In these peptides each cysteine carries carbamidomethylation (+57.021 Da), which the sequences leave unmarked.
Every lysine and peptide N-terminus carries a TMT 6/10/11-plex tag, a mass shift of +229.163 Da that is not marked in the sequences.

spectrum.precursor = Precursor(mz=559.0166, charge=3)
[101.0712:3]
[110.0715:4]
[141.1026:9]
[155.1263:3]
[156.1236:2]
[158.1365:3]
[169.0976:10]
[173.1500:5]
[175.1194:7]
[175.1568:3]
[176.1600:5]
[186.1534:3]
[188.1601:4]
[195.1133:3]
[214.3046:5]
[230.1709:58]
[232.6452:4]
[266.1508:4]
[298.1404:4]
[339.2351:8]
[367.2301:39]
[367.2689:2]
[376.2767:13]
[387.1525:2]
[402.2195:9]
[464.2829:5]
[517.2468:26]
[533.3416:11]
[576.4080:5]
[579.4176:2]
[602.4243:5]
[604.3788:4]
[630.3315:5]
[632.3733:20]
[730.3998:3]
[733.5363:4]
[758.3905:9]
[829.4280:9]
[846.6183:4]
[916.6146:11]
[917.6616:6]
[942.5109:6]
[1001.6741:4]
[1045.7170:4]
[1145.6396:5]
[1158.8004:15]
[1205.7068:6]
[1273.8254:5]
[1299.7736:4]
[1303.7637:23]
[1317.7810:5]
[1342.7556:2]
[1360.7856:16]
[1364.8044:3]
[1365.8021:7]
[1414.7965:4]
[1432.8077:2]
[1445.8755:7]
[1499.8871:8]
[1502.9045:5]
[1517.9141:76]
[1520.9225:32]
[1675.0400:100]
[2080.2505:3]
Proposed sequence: GDDLQAIKK
Confidence: high, 99%
Mods: only the fixed ones | Formula: C66[13C]12H134N15[15N]3O21 | Calculated monoisotopic mass: 1674.0285 Da | Intensity explained: 42% | Bonds covered: 7 of 8 | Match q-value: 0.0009 | Protein match: Heterogeneous nuclear ribonucleoproteins C1/C2 (HNRNPC, P07910) | Residues: 190-198 | Neutral mass: 1674.028 Da | Order not shown by the fragments: G1-D2
Labelled peaks: 101.0712 imm Q, 230.1709 whole tag, 367.2689 y2²⁺, 376.2767 y1, 402.2195 b2, 517.2468 b3, 630.3315 b4, 730.3998 a5, 733.5363 y2, 758.3905 b5, 829.4280 b6, 846.6183 y3, 917.6616 y4, 942.5109 b7, 1045.7170 y5, 1158.8004 y6, 1273.8254 y7, 1299.7736 b8, 1675.0400 precursor

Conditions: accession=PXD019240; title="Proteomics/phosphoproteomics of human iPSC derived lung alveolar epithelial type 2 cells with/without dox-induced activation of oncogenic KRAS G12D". The origin of the sample is Homo sapiens. The sample: strain: iPSC line with NKX2-1 GFP and SFTPC tdTomato reporters; material: iPSC-derived alveolar epithelial type 2 cells; genotype: doxycycline-inducible KRAS G12D in AAVS1; extract: whole proteome; tmt mix: doxycycline vs vehicle. Protein cleavage by trypsin. Measured on Q Exactive HF-X. Fragments with a clear isotope pattern were recalculated as singly charged ions.